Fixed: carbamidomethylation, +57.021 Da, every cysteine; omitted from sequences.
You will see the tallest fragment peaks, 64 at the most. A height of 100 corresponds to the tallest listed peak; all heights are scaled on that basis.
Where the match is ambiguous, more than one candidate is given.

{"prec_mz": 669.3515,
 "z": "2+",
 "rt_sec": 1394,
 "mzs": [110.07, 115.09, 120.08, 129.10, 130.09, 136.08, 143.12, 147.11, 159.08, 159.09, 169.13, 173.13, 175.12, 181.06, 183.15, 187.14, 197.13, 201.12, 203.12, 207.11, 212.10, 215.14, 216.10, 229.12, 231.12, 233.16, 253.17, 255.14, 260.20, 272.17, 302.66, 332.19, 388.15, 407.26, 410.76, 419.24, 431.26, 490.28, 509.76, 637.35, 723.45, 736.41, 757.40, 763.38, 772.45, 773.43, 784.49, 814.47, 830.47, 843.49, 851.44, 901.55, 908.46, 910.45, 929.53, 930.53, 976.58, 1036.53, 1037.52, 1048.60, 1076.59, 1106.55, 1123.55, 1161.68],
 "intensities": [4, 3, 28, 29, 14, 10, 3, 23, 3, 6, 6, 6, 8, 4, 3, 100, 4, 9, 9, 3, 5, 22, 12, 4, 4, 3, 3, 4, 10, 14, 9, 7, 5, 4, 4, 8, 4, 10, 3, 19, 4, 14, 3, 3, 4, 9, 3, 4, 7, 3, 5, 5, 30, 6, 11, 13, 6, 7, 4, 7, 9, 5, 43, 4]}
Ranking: {"TISQGDVFAFPR": 0.99}
PTMs: none
Elemental formula: C61H92N16O18
Precursor error: +8.1 ppm
Backbone bonds with an ion: 10 of 11
Protein: Germin-like protein (LOC100846595, I1HDW6)
Position in protein: 145-156
Neutral mass: 1336.688 Da
Residues the ladder does not order: T1-I2
Matched peaks: 120.08 (F immonium) | 173.13 (internal IS-CO) | 175.12 (y1) | 187.14 (a2) | 197.13 (b2-H2O) | 201.12 (internal IS) | 215.14 (b2) | 216.10 (internal SQ) | 255.14 (y2-NH3) | 272.17 (y2) | 388.15 (internal SQGD) | 419.24 (y3) | 490.28 (y4) | 509.76 (y9-H2O++) | 637.35 (y5) | 736.41 (y6) | 851.44 (y7) | 908.46 (y8) | 1036.53 (y9) | 1123.55 (y10)

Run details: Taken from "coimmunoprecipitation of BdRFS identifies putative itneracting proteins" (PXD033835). The sample under study is from Brachypodium distachyon. Co-IP eluates run briefly on 12.5% SDS-PAGE, excised as single band, reduced, alkylated, in-gel trypsin digested; nanoLC on C18 PepMap 25 cm, 30 min gradient; Q Exactive HF-X top-15 DDA with HCD. Sample details: material: leaf; health: healthy; extract: co-immunoprecipitation eluate, in-gel trypsin digest. The peptides result from digestion with trypsin. Ions fragmented via HCD.